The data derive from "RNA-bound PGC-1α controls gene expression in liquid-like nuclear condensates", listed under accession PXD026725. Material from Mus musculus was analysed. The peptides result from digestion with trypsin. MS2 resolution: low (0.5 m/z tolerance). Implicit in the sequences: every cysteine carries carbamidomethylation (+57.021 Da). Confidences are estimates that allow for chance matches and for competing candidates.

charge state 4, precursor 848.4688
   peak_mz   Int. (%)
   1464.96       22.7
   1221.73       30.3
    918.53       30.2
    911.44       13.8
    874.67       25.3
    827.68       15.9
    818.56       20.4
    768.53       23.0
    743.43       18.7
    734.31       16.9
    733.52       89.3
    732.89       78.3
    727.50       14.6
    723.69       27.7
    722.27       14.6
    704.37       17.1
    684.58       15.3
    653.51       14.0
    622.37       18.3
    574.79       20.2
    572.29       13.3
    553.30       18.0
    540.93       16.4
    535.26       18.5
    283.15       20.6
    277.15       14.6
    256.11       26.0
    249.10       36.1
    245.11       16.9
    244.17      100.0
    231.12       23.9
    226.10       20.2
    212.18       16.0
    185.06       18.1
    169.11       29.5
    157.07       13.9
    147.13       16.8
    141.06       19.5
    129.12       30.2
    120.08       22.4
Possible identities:
#1 EFPASPSIKPVTTSLAQTAPPSLQKAPSTTIPK [good, 90%]
Formula: C153H252N38O48
Calculated monoisotopic mass: 3389.8446 Da
Mass error: +0.4 ppm
Intensity explained: 44%
Bonds covered: 9 of 32
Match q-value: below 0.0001
Source protein: Nascent polypeptide-associated complex subunit alpha, muscle-specific form (Naca, P70670)
Precursor neutral mass: 3389.846 Da
Order not shown by the fragments: E1-F2, P3-S14, A16-T18, P21-A26, P27-I31
Peak annotations: Imm-F (120.08); y1-H2O (129.12); y1 (147.13); y2-H2O (226.10); y2 (244.17); a2 (249.10); b2 (277.15); y13++ (684.58); b14++ (722.27); y14++ (732.89); y7 (743.43); y15++ (768.53); y18++ (918.53); y14 (1464.96)